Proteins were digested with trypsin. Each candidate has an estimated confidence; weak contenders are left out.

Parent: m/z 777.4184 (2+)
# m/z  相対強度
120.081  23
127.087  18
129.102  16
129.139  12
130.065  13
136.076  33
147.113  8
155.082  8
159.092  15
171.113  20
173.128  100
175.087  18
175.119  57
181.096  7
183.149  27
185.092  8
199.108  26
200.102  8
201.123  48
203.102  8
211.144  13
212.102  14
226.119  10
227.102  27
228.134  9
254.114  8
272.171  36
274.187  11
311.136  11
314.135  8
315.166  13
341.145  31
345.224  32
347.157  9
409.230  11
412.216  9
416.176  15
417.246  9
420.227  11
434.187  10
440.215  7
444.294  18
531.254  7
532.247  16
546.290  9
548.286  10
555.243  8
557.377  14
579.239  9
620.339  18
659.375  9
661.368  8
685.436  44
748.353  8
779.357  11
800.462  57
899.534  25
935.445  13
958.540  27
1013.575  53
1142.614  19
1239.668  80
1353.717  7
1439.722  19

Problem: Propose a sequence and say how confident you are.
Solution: SLNPENVDQLVAVR - 0.99

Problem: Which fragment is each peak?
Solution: 171.11 [int. VA]; 173.13 [a2]; 175.12 [y1]; 199.11 [int. PE-CO]; 201.12 [b2]; 212.10 [int. NP]; 227.10 [int. PE]; 228.13 [int. LN]; 274.19 [y2]; 315.17 [b3]; 341.15 [int. NPE]; 345.22 [y3]; 412.22 [b4]; 440.22 [int. PENV]; 444.29 [y4]; 555.24 [int. PENVD]; 557.38 [y5]; 620.34 [y11++]; 685.44 [y6]; 800.46 [y7]; 899.53 [y8]; 1013.58 [y9]; 1142.61 [y10]; 1239.67 [y11]; 1353.72 [y12]

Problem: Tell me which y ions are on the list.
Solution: y1, y2, y3, y4, y5, y6, y7, y8, y9, y10, y11 and y12.

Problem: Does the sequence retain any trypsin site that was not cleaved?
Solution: Zero.

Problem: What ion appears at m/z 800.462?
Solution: m/z 800.462 = y7; the last 7 residues (DQLVAVR), charge 1+.

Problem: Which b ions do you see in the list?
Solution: b2, b3 and b4.